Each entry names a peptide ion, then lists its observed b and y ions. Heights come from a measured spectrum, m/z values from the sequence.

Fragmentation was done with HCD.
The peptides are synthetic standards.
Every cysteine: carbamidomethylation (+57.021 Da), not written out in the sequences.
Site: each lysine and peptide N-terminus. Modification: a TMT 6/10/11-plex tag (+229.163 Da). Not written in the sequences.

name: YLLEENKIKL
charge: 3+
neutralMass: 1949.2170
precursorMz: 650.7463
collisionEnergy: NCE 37
peak_mz: [245.184, 393.234, 480.355, 489.360, 506.318, 537.376, 601.897, 602.444, 619.402, 666.419, 674.897, 722.961, 731.440, 748.444, 779.503, 877.487, 991.530, 1073.745, 1331.830]
ab: [6, 100, 22, 78, 71, 76, 46, 33, 47, 52, 63, 71, 32, 46, 87, 30, 11, 13, 8]
annotation: ["y2 2+", "b1", "y4 2+", "y2", "b2", "y5 2+", "y6 2+", "y3", "b3", "y7 2+", "b7 2+", "y8 2+", "b8 2+", "b4", "y9 2+", "b5", "b6", "y5", "y7"]

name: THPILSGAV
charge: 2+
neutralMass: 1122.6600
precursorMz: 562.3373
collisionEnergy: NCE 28
peak_mz: [118.086, 189.123, 246.145, 331.218, 333.177, 339.710, 396.252, 439.768, 446.261, 468.277, 503.798, 565.330, 656.398, 678.414, 791.498, 878.530, 935.551, 1006.588]
ab: [3, 5, 3, 1, 6, 45, 58, 23, 10, 100, 78, 2, 7, 26, 13, 2, 3, 2]
annotation: ["y1", "y2", "y3", "b1", "y4", "b4 2+", "b5 2+", "b6 2+", "y5", "b2", "b8 2+", "b3", "y7", "b4", "b5", "b6", "b7", "b8"]

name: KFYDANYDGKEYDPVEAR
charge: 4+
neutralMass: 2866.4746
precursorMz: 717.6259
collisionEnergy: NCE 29
peak_mz: [175.119, 246.156, 294.218, 367.752, 375.199, 449.284, 506.797, 542.316, 571.320, 587.428, 599.337, 630.684, 668.359, 673.698, 680.869, 696.870, 728.052, 738.382, 754.383, 766.395, 798.746, 831.768, 835.915, 849.410, 874.783, 892.936, 898.462, 928.455, 978.453, 985.968, 1012.587, 1067.500, 1091.575, 1141.034, 1149.088, 1197.667, 1475.757]
ab: [9, 32, 4, 6, 1, 5, 43, 6, 85, 1, 13, 3, 2, 7, 6, 28, 5, 30, 3, 100, 4, 7, 3, 3, 15, 1, 5, 14, 3, 3, 3, 2, 1, 3, 4, 2, 2]
annotation: ["y1", "y2", "b1 2+", "b2 2+", "y3", "b3 2+", "b4 2+", "b5 2+", "y5", "b1", "b6 2+", "b10 3+", "y9 2+", "b11 3+", "b7 2+", "y10 2+", "b12 3+", "b8 2+", "y11 2+", "b13 3+", "b14 3+", "b15 3+", "y12 2+", "y7", "b16 3+", "y13 2+", "b17 3+", "y14 2+", "y8", "y15 2+", "b4", "y16 2+", "b12 2+", "y17 2+", "b13 2+", "b6", "b8"]

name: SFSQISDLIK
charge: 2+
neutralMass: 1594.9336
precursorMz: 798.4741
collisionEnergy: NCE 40
peak_mz: [317.202, 376.276, 464.271, 489.360, 551.303, 602.444, 679.361, 717.471, 792.445, 804.503, 879.477, 917.587, 994.504, 1045.646, 1107.588, 1132.677, 1220.672, 1279.746]
ab: [52, 100, 25, 36, 30, 46, 68, 14, 25, 30, 12, 14, 89, 8, 28, 7, 16, 8]
annotation: ["b1", "y1", "b2", "y2", "b3", "y3", "b4", "y4", "b5", "y5", "b6", "y6", "b7", "y7", "b8", "y8", "b9", "y9"]

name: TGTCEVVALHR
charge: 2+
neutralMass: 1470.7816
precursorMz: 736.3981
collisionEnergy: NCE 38
peak_mz: [175.119, 312.178, 331.218, 388.239, 489.287, 496.299, 595.367, 694.436, 778.360, 877.429, 976.497, 983.509, 1047.534, 1141.578, 1160.618, 1297.677]
ab: [100, 18, 24, 9, 8, 12, 10, 20, 51, 49, 40, 14, 67, 38, 37, 15]
annotation: ["y1", "y2", "b1", "b2", "b3", "y4", "y5", "y6", "b5", "b6", "b7", "y8", "b8", "y10", "b9", "b10"]

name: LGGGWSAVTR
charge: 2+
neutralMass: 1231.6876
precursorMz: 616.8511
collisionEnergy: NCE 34
peak_mz: [175.119, 276.167, 343.254, 375.235, 400.276, 446.272, 457.297, 514.319, 533.304, 700.398, 719.383, 776.405, 787.430, 833.426, 858.467, 890.448, 957.536, 1058.583]
ab: [100, 12, 66, 5, 15, 7, 9, 12, 8, 14, 4, 6, 24, 10, 54, 66, 29, 18]
annotation: ["y1", "y2", "b1", "y3", "b2", "y4", "b3", "b4", "y5", "b5", "y6", "y7", "b6", "y8", "b7", "y9", "b8", "b9"]